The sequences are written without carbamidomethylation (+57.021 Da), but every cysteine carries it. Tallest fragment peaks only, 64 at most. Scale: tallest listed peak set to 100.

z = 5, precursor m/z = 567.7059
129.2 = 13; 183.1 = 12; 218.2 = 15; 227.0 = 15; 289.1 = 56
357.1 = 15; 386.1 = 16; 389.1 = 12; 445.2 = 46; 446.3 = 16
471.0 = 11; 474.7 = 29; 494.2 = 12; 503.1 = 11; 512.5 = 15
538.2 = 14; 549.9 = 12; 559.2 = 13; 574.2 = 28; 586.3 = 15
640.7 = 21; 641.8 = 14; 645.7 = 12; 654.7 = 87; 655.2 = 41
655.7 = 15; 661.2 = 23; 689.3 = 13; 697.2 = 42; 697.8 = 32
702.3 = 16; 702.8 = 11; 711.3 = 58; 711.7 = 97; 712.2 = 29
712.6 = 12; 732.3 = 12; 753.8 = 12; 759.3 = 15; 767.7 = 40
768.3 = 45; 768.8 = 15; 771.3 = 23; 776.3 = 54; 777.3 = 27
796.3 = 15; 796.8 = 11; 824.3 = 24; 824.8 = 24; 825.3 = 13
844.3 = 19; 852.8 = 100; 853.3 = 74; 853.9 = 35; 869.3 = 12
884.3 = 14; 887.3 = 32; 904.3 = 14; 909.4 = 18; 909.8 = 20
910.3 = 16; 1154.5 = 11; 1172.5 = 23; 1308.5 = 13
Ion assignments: y(2)+ 218.2, y(3)+ 289.1, b(3)+ 357.1, b(6)++ 386.1, y(5)+ 445.2, y(5)+ isotope 446.3, b(4)+ 494.2, y(6)+ 574.2, b(10)++ 586.3, b(11)++ 654.7, y(7)+ 661.2, b(12)++ 711.7, b(13)++ 768.3, b(6)+ 771.3, y(8)+ 776.3, y(8)+ isotope 777.3, b(14)++ 824.3, b(15)++ 852.8, b(7)+ 884.3, y(9)-NH3+ 887.3, y(9)+ 904.3, b(16)++ 909.8, b(10)-NH3+ 1154.5
Candidate sequences:
1. KLDHNYIGTEHLLLGLLQDSEGVAAK (99%)
Modified residues: none | Mass error: -1.5 ppm | Explained intensity: 48% | Bonds covered: 18 of 25 | Protein: ATPase AAA-2 (Tery_3380, Q10Z43) | Taxon: Trichodesmium erythraeum | Order taken from the database: K1-D3, N5-Y6, G8-E10, G22-V23, A25-K26

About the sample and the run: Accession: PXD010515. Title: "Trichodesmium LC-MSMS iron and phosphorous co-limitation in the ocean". Organism of origin: Trichodesmium erythraeum IMS101. Sample details: strain: IMS101. Protein digestion was performed with trypsin. The instrument used was Orbitrap Fusion. MS2 resolution: low (0.5 m/z tolerance).